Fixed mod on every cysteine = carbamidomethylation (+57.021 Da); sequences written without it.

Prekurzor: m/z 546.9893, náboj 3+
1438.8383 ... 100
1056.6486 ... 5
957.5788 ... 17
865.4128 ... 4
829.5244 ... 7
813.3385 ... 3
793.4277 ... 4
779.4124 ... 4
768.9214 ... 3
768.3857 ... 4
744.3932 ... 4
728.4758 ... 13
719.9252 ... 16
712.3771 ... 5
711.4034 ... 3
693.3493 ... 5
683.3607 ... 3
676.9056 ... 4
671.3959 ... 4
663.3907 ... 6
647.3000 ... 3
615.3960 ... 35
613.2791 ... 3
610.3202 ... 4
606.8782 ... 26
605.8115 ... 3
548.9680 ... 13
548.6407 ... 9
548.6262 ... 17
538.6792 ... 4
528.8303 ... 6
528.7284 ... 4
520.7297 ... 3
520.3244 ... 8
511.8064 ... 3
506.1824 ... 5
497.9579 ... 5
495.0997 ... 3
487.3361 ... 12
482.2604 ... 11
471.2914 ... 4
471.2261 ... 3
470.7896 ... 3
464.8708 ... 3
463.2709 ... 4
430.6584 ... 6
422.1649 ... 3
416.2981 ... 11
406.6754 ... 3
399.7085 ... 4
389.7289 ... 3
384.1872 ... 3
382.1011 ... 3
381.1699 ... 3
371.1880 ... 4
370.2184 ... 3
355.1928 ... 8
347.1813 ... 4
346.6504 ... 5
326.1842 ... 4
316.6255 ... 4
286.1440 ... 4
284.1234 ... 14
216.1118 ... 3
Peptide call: LSPEGVVQTLQALKR 99%
Elemental formula: C72H127N21O22
Matched intensity: 59%
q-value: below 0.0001
Source protein: Exopolyphosphatase (ppx1, A0A0H3C928)
Protein's organism: Caulobacter vibrioides
Neutral mass: 1637.946 Da
Stretches of unproven order: L1-S2, G5-V6, L13-R15
Assigned peaks:
1438.8383 ... 100 y13
1056.6486 ... 5 y9
957.5788 ... 17 y8
865.4128 ... 4 ?
829.5244 ... 7 y7
813.3385 ... 3 ?
793.4277 ... 4 ?
779.4124 ... 4 ?
768.9214 ... 3 ?
768.3857 ... 4 ?
744.3932 ... 4 ?
728.4758 ... 13 y6
719.9252 ... 16 y13 2+
712.3771 ... 5 ?
711.4034 ... 3 y13-NH3 2+
693.3493 ... 5 ?
683.3607 ... 3 ?
676.9056 ... 4 ?
671.3959 ... 4 y12 2+
663.3907 ... 6 ?
647.3000 ... 3 ?
615.3960 ... 35 y5
613.2791 ... 3 ?
610.3202 ... 4 internal-PEGVVQ
606.8782 ... 26 y11 2+
605.8115 ... 3 ?
548.9680 ... 13 ?
548.6407 ... 9 ?
548.6262 ... 17 ?
538.6792 ... 4 ?
528.8303 ... 6 y9 2+
528.7284 ... 4 ?
520.7297 ... 3 ?
520.3244 ... 8 y9-NH3 2+
511.8064 ... 3 ?
506.1824 ... 5 ?
497.9579 ... 5 ?
495.0997 ... 3 ?
487.3361 ... 12 y4
482.2604 ... 11 internal-PEGVV
471.2914 ... 4 ?
471.2261 ... 3 ?
470.7896 ... 3 y8-NH3 2+
464.8708 ... 3 ?
463.2709 ... 4 ?
430.6584 ... 6 ?
422.1649 ... 3 ?
416.2981 ... 11 y3
406.6754 ... 3 ?
399.7085 ... 4 ?
389.7289 ... 3 ?
384.1872 ... 3 ?
382.1011 ... 3 ?
381.1699 ... 3 ?
371.1880 ... 4 ?
370.2184 ... 3 ?
355.1928 ... 8 ?
347.1813 ... 4 ?
346.6504 ... 5 ?
326.1842 ... 4 ?
316.6255 ... 4 ?
286.1440 ... 4 ?
284.1234 ... 14 internal-PEG
216.1118 ... 3 ?

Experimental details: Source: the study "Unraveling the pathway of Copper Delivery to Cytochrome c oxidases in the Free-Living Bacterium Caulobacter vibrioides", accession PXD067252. The sample was prepared from Caulobacter vibrioides NA1000. Sample details: strain: NA1000; material: whole cells. Digestion: trypsin. Spectra were acquired on timsTOF Pro.